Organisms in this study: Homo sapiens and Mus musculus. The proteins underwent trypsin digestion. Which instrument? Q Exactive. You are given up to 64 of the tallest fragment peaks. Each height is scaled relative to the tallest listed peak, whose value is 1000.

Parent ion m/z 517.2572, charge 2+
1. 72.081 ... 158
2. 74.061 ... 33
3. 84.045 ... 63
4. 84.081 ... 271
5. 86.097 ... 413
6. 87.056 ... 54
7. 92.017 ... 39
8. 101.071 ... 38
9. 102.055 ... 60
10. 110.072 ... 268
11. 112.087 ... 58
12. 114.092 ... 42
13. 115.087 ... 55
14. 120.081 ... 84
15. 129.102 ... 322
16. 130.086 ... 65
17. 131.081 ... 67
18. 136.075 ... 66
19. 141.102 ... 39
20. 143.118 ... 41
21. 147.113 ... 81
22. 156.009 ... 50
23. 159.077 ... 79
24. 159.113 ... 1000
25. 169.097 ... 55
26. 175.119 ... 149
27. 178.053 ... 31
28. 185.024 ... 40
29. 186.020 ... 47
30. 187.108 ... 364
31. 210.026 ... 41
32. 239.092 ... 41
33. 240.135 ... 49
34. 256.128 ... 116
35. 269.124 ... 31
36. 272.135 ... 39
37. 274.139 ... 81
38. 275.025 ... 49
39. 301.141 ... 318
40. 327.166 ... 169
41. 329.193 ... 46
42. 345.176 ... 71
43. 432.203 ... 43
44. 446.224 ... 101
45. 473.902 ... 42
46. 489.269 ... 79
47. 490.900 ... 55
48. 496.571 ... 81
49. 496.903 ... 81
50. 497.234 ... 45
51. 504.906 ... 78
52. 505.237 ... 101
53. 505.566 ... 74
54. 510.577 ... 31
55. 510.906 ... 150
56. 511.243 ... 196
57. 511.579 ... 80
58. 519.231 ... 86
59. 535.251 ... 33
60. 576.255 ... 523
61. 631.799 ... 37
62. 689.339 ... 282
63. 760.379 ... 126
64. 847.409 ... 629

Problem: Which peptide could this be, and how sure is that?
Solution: SVSALGSCGPR
Conf.: 99%
Runners-up: -

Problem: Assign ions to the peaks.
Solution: a2 at 159.113 | y9 at 847.409 | y6 at 576.255 | imm L/I at 86.097 | b2 at 187.108 | y7 at 689.339 | b4-H2O at 327.166 | imm V at 72.081 | y1 at 175.119 | y8 at 760.379 | b3-H2O at 256.128 | y5 at 519.231 | b3 at 274.139 | internal-SA at 159.077 | b4 at 345.176 | internal-SA-CO at 131.081 | imm R-NH3 at 112.087 | b2-H2O at 169.097 | y3 at 329.193 | y4 at 432.203